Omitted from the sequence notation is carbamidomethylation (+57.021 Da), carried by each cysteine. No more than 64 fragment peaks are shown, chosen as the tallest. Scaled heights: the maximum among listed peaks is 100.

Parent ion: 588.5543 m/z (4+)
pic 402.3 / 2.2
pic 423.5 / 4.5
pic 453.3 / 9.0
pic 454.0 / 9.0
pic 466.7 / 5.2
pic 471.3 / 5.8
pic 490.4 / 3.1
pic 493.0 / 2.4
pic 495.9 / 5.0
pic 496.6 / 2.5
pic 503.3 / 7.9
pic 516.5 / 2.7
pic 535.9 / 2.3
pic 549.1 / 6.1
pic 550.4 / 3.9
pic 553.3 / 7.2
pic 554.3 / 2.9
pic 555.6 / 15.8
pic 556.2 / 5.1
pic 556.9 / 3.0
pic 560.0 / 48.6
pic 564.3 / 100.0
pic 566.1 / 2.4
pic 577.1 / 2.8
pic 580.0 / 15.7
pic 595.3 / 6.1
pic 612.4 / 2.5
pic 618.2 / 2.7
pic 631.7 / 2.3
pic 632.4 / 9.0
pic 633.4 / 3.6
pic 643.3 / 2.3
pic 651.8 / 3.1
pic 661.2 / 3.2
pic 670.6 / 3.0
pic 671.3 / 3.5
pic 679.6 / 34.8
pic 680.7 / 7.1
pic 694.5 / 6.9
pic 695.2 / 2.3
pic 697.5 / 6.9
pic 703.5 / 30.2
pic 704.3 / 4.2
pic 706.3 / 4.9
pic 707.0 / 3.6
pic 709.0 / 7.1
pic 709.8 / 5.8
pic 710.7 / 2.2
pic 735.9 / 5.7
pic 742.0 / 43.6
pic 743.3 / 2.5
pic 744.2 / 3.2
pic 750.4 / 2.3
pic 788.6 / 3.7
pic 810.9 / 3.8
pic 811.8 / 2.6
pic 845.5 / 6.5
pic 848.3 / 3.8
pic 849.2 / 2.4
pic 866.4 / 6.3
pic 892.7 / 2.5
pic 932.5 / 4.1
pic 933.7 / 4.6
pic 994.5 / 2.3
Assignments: 453.3 y14³⁺ | 471.3 b5-H3PO4 | 503.3 y4 | 560.0 y11²⁺ | 564.3 p-H3PO4⁴⁺ | 632.4 y5 | 633.4 y5+i | 679.6 y14²⁺ | 703.5 y21³⁺ | 742.0 y22³⁺ | 788.6 y7 | 845.5 y8 | 866.4 b8 | 932.5 y9 | 994.5 b9
Likeliest peptide: KDGTS[Phospho]PTVKPAASVSGGVETVKR - 0.85; or KDGT[Phospho]SPTVKPAASVSGGVETVKR - 0.10
Modified residues: phosphorylation on S5; Formula: C96H168N29O37P; Precursor error: -0.5 ppm; Intensity explained: 59%; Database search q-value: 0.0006; Neutral mass: 2350.188 Da; Residues the ladder does not order: G3-V8, P10-A12, S13-V14, G17-V18, T20-R23

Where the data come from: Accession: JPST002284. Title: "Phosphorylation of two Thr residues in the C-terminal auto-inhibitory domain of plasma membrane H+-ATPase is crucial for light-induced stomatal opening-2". Sample species: Arabidopsis thaliana. Conditions of this sample: material: guard cell protoplasts; extract: phosphopeptide enrichment (HAMMOC titania). Proteins were digested with trypsin. Measurements were performed with LTQ Orbitrap as the instrument. Fragments were measured at unit resolution, so match them within 0.5 m/z.